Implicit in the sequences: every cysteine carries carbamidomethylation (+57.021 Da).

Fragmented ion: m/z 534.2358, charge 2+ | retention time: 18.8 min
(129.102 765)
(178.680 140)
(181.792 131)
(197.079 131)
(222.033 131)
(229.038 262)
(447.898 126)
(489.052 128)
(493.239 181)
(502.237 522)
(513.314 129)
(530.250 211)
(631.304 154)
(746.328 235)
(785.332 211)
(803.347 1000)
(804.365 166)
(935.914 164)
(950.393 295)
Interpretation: KTNADTDGM[Oxidation]V, 99%
Mods: oxidation on M9
Calculated monoisotopic mass: 1066.4601 Da
Precursor mass error: -2.8 ppm
Intensity explained: 52%
Bond coverage: 5 of 9
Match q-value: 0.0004
Protein match: Dihydrolipoyl dehydrogenase, mitochondrial (DLD, P09622)
Location: 430-439
Species: Homo sapiens
Residues whose order the peaks leave open: K1-D5
Fragment annotation:
ion	m/z
b5	530.250
b6 +T	631.304
b7 +D	746.328
b8 +G	803.347
b9 +M[Oxidation]	950.393
b8-H2O	785.332
p-CH4SO++	502.237

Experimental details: Sample source (organism): Homo sapiens. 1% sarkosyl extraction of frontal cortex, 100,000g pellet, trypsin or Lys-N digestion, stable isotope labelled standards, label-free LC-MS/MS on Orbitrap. Experimental condition: material: frontal cortex; clinical group: Alzheimer's disease. The peptides result from digestion with Lys-N. Instrument and fragmentation method: Orbitrap Eclipse, HCD.